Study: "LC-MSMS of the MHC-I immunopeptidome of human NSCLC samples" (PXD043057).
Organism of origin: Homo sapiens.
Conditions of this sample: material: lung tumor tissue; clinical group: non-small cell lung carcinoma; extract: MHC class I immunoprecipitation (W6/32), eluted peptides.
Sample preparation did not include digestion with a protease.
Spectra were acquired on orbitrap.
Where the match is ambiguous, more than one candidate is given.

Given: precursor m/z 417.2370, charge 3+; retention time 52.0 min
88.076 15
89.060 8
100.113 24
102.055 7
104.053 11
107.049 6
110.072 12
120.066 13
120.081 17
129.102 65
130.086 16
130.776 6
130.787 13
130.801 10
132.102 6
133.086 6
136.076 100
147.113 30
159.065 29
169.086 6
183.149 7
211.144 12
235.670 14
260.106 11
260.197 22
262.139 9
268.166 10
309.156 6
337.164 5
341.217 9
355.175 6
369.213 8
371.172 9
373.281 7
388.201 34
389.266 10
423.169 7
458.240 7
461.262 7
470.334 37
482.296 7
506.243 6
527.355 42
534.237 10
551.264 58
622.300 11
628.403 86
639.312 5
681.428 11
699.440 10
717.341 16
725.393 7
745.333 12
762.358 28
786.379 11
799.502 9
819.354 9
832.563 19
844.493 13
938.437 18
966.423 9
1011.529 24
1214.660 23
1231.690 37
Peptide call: KMQYATGPLLK
Assignment confidence: very high, 99%
Calculated mass: 1248.6900 Da | Bonds covered: 8 of 10 | Source protein: Thioredoxin reductase-like selenoprotein T (SELENOT, P62341) | Residues: 32-42 | Neutral mass: 1248.689 Da | Order not shown by the fragments: K1-Q3
Marked peaks:
136.076  immonium Y
628.403  y6
129.102  y1-H2O
551.264  b4
527.355  y5
470.334  y4
388.201  b3
147.113  y1
762.358  b7-H2O
260.197  y2
130.086  y1-NH3
235.670  y4++
844.493  y8-H2O
211.144  int(PL)
260.106  int(MQ)
681.428  y7-H2O
104.053  immonium M
622.300  b5
534.237  b4-NH3
699.440  y7
268.166  int(GPL)
371.172  b3-NH3
341.217  y7-H2O++
369.213  int(TGPL)
183.149  int(PL-CO)
373.281  y3
423.169  int(MQY)